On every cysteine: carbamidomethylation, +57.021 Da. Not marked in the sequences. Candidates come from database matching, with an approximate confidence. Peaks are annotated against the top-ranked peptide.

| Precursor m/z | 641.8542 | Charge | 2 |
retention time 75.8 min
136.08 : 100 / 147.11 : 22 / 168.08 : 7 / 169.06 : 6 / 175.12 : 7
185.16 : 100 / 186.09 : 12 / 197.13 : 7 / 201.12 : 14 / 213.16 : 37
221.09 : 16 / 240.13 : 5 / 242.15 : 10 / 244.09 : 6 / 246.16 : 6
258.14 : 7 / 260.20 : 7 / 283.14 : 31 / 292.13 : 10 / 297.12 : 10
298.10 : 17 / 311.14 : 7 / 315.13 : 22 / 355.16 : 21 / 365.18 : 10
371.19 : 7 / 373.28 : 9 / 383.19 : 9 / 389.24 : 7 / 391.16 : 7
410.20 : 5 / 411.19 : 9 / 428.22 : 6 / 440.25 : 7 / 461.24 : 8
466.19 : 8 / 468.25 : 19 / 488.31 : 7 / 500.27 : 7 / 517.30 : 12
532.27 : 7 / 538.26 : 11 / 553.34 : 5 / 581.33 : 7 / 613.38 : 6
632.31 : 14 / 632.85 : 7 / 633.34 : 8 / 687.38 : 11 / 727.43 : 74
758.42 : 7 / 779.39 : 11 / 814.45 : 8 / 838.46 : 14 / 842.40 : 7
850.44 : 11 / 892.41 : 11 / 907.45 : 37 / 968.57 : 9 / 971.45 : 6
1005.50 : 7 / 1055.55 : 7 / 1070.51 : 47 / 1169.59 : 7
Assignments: 147.11 [y1+ +K], 260.20 [y2+ +L], 373.28 [y3+ +L], 488.31 [y4+ +D], 727.43 [y7+ +PAA], 186.09 [b2+ +QG], 315.13 [b3+ +E], 428.22 [b4+ +L], 838.46 [y8-NH3+], 168.08 [b2-H2O+], 169.06 [b2-NH3+], 297.12 [b3-H2O+], 298.10 [b3-NH3+], 410.20 [b4-H2O+], 538.26 [b5-H2O+], 1005.50 [b10-H2O+], 632.85 [precursor-H2O++], 633.34 [precursor-NH3++], 240.13 [int(PAA)], 355.16 [int(PAAD)], 371.19 [int(ELQ)], 468.25 [int(ELQP)], 581.33 [int(PAADLL)]
Peptide candidates:
1) QGELQPAADLLK (confidence 99%)
Molecular formula: C56H95N15O19; Precursor error: +0.8 ppm; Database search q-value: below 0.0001
Probably co-isolated: IVYGAFDQIEK (2+), giving 213.16 [b2+], 389.24 [y3+], 517.30 [y4+], 779.39 [y6+], 907.45 [y8+], 1070.51 [y9+]

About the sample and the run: Source organism: Cupriavidus metallidurans CH34. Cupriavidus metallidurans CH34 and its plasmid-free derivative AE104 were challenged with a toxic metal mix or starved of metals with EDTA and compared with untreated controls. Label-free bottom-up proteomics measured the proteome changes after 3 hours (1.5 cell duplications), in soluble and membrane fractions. Recorded for this sample: medium: Tris-buffered mineral salt medium with sodium gluconate. Proteins were digested with trypsin. Fragmentation was carried out by HCD, with Orbitrap Exploris 480 as the instrument.